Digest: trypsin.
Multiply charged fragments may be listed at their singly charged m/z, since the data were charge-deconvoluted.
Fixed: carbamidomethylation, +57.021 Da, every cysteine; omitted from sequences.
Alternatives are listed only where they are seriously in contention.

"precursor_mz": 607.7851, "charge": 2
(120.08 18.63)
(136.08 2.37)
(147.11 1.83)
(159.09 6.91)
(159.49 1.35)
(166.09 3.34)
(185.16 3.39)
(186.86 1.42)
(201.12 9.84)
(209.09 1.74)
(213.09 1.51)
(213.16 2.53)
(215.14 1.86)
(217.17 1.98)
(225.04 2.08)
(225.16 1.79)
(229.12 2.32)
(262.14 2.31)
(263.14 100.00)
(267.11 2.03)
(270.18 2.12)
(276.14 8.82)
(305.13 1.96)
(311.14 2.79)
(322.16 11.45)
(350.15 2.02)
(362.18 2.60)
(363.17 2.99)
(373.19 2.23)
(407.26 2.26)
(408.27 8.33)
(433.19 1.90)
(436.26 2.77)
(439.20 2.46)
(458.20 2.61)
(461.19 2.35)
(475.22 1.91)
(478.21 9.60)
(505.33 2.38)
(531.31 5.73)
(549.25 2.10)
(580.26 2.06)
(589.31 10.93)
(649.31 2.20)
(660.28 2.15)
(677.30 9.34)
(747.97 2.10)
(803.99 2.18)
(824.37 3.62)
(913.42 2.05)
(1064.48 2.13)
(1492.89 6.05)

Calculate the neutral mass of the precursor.
That works out to 1213.556 Da: (m/z − 1.00728) × 2.

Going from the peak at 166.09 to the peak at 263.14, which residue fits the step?
Taking the difference yields 97.05, in agreement with proline (P), residue mass 97.05.

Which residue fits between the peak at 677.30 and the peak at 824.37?
Here the gap is 147.07, a match for phenylalanine (F) with its residue mass of 147.07.

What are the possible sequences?
WYQAGAFQPF
Certainty: 99%

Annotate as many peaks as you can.
y1	166.09
y2	263.14
b2	350.15
b3	478.21
b4	549.25
b6	677.30
b7	824.37
y3-H2O	373.19
b6-NH3	660.28
a2	322.16
a6	649.31
internal FQ	276.14
internal YQA	363.17
imm F	120.08
imm Y	136.08
imm W	159.09

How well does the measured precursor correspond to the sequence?
Error in ppm: 0.0 (calculated m/z 607.7851).